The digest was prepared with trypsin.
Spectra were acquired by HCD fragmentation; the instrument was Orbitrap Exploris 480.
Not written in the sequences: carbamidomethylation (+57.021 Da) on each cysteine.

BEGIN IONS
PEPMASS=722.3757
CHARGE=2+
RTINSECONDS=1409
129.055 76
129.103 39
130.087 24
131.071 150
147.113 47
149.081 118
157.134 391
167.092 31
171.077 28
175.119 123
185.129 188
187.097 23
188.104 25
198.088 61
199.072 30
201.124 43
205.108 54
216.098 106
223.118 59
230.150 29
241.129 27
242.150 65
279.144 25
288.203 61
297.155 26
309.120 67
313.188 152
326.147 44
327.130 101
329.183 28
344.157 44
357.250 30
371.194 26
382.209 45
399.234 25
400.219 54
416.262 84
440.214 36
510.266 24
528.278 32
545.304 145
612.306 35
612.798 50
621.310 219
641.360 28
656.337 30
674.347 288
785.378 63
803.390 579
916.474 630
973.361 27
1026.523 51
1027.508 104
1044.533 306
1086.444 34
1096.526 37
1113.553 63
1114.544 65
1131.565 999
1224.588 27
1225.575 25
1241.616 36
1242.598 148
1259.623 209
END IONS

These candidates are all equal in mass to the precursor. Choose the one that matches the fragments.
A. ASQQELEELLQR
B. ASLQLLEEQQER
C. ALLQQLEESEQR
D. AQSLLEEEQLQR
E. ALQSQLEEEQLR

Answer: E
Matched b and y ions: 2 for A, 3 for B, 3 for C, 4 for D and 15 for E.

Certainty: 99%
Assigned peaks: 157.134 a2, 175.119 y1, 185.129 b2, 188.104 QS-CO internal, 198.088 QS-H2O internal, 216.098 QS internal, 242.150 LQ internal, 288.203 y2, 313.188 b3, 326.147 QSQ-H2O internal, 329.183 LQS internal, 344.157 QSQ internal, 371.194 QLE internal, 382.209 b4-H2O, 399.234 y3-NH3, 400.219 b4, 416.262 y3, 510.266 b5-H2O, 528.278 b5, 545.304 y4, 621.310 y10-H2O++, 641.360 b6, 656.337 y5-H2O, 674.347 y5, 785.378 y6-H2O, 803.390 y6, 916.474 y7, 1026.523 y8-H2O, 1027.508 y8-NH3, 1044.533 y8, 1113.553 y9-H2O, 1114.544 y9-NH3, 1131.565 y9, 1241.616 y10-H2O, 1242.598 y10-NH3, 1259.623 y10